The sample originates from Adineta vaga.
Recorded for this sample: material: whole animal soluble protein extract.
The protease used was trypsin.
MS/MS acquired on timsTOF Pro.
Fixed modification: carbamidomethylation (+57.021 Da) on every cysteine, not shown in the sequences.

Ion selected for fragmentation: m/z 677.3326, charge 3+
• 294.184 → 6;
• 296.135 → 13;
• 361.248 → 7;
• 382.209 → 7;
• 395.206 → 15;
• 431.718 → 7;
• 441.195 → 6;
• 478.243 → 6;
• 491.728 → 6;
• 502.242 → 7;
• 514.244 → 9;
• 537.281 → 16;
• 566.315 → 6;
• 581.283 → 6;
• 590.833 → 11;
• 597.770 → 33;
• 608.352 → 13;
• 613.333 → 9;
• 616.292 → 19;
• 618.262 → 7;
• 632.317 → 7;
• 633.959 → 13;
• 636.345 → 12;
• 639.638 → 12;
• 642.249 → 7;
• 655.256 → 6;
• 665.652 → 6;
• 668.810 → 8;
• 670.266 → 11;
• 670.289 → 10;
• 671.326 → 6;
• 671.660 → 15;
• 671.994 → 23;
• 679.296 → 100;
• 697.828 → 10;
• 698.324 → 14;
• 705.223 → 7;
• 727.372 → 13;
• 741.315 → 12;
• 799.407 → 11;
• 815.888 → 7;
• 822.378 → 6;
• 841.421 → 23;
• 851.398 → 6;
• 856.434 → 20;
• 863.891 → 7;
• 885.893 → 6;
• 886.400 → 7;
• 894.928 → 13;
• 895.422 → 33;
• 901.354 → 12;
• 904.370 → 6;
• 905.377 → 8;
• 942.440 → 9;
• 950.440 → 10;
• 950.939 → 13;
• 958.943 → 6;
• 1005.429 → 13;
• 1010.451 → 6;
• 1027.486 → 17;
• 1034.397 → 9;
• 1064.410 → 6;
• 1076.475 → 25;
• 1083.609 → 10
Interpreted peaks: {"y3": 361.248, "y5": 613.333, "y6": 727.372, "y7": 841.421, "y9": 1027.486, "y9++": 514.244, "y11++": 616.292, "y12++": 697.828, "y14++": 815.888, "y15++": 851.398, "y16++": 894.928, "y17++": 958.943, "y17+++": 639.638, "b5": 537.281, "b6": 636.345, "b7": 799.407, "b8": 856.434, "b16++": 885.893, "b17++": 942.440, "y9-NH3": 1010.451, "y16-NH3++": 886.400, "y17-NH3++": 950.440, "b4-H2O": 382.209, "a6": 608.352, "p-H2O+++": 671.326, "p-NH3+++": 671.660, "internal-SAH": 296.135, "internal-SAHV": 395.206, "p-NH3+++ isotope": 671.994, "y12++ isotope": 698.324, "y17-NH3++ isotope": 950.939}
Peptide call: LQSAHVYGFGENNHDTLK - confident
Modified residues: none
Chemical formula: C89H132N26O29
Calculated monoisotopic mass: 2028.9654 Da
Intensity explained: 46%
Backbone bonds with an ion: 15 of 17
Source protein: Maltase (XAT740_LOCUS24947, A0A814Y7V7)
Observed mass: 2028.976 Da